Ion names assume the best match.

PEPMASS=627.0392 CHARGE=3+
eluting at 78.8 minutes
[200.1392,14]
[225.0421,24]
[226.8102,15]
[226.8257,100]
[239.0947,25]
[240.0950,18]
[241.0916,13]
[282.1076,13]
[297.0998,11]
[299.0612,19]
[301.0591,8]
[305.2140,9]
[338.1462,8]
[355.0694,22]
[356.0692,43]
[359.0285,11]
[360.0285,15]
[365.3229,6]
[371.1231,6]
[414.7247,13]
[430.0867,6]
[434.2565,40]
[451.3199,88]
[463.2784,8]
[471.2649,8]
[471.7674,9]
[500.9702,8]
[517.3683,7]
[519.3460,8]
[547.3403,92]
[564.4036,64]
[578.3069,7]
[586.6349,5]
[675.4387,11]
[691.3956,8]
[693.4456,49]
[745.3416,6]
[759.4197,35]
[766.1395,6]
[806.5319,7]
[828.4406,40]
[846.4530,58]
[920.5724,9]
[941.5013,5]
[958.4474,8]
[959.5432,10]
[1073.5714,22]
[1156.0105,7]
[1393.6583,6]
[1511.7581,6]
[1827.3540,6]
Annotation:
305.2140 intact tag
434.2565 b1
451.3199 y1
519.3460 a2
547.3403 b2
564.4036 y2
675.4387 y3-H2O
693.4456 y3
759.4197 b4
806.5319 y4
828.4406 b5-H2O
846.4530 b5
920.5724 y5
959.5432 b6
1073.5714 b7
Call: [TMTpro]-EIPDSINIEIK[TMTpro]
Confidence: 0.99
Not ruled out: n/a
Mods: a TMTpro tag on the N-terminus and a TMTpro tag on K11
Formula: C72[13C]14H145N15[15N]4O26
Calculated monoisotopic mass: 1878.0959 Da
Bond coverage: 9 of 10
Protein match: GP-PDE domain-containing protein (Bd2198, Q6ML24)
Organism: Bdellovibrio bacteriovorus
Residues the ladder does not order: P3-D4

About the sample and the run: Material from Bdellovibrio bacteriovorus HD100 was analysed. Conditions of this sample: strain: HD100 and K-12 MG1655; material: cell pellet; genotype: wild type; medium: Ca/HEPES buffer. Digestion: trypsin. Measured on Orbitrap Fusion Lumos.